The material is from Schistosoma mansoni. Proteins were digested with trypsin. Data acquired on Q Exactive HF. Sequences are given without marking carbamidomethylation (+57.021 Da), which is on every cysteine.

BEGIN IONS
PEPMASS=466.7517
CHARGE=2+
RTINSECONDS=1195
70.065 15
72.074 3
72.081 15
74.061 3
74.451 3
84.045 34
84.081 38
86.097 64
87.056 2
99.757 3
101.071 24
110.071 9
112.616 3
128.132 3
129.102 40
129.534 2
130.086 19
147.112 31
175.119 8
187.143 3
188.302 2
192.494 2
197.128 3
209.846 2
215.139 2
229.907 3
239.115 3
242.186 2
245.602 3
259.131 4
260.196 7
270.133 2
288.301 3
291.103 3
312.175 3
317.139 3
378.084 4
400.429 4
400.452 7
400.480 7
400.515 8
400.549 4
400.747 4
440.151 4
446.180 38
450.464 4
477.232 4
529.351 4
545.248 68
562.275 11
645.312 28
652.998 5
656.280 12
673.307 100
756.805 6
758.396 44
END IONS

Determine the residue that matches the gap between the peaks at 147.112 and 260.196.
The residue mass of leucine or isoleucine (L/I) is 113.084, which matches the gap of 113.084.

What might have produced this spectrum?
{"RCEVQIK": "strong, 90%"}

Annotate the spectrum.
147.112: y1; 260.196: y2; 317.139: b2; 446.180: b3; 545.248: b4; 673.307: b5; 129.102: y1-H2O; 130.086: y1-NH3; 242.186: y2-H2O; 656.280: b5-NH3; 645.312: a5; 72.081: immonium V; 84.045: immonium E-H2O; 84.081: immonium K-NH3; 86.097: immonium L/I; 101.071: immonium Q

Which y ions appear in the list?
y1 and y2.

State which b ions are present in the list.
b2, b3, b4 and b5.